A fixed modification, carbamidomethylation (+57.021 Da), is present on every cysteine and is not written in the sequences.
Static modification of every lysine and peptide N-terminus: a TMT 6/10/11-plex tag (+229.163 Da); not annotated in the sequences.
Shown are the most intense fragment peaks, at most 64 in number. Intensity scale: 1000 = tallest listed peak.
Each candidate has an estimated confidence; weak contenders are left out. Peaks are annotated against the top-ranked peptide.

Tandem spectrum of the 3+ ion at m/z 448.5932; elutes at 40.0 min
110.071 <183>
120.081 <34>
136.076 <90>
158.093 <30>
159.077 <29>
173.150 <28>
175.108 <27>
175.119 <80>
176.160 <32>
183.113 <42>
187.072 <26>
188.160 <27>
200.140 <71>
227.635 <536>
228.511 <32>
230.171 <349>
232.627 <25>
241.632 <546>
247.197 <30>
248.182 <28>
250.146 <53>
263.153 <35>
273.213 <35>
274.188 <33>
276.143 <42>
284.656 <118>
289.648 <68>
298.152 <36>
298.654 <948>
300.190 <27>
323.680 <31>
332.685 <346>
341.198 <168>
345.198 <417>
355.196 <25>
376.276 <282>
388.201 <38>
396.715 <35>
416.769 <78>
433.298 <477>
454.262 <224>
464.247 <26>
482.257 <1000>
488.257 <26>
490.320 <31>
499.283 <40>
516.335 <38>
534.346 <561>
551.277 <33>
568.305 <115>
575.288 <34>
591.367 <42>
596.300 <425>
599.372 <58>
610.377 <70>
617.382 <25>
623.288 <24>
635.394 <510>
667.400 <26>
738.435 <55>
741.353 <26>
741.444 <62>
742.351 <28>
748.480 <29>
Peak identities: y1 (376.276); y2 (433.298); y3 (534.346); y4 (635.394); y5 (748.480); b1 (345.198); b2 (482.257); b2^2+ (241.632); b3 (596.300); b3^2+ (298.654); b4^2+ (355.196); y3-H2O (516.335); y4-H2O (617.382); b2-H2O (464.247); b2-H2O^2+ (232.627); b3-H2O^2+ (289.648); b5-H2O^2+ (396.715); a2 (454.262); a3 (568.305); internal TG (159.077); imm H (110.071); tag ion (230.171)
Proposed peptide: DHNITTGK, 0.99
Molecular formula: C52[13C]8H100N14[15N]2O18; Calculated mass: 1342.7611 Da; Error: -2.4 ppm; Matched intensity: 70%; Backbone bonds with an ion: 7 of 7; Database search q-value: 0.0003; Neutral mass: 1342.758 Da; Residues whose order the peaks leave open: none

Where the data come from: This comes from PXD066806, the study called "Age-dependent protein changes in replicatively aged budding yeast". The sample was prepared from Saccharomyces cerevisiae. The study asks which nuclear proteins change in abundance in the earliest stages of replicative aging in budding yeast. Nuclei from young daughter cells (about 0-2 generations) and moderately aged mother cells (about 6-7 generations) from mini-chemostat aging devices were compared by TMT proteomics, with 5 biological replicates per group multiplexed together. Experimental condition: strain: BY4743 (diploid); material: isolated nuclei. Cleavage enzyme: trypsin. MS/MS acquired on Q Exactive.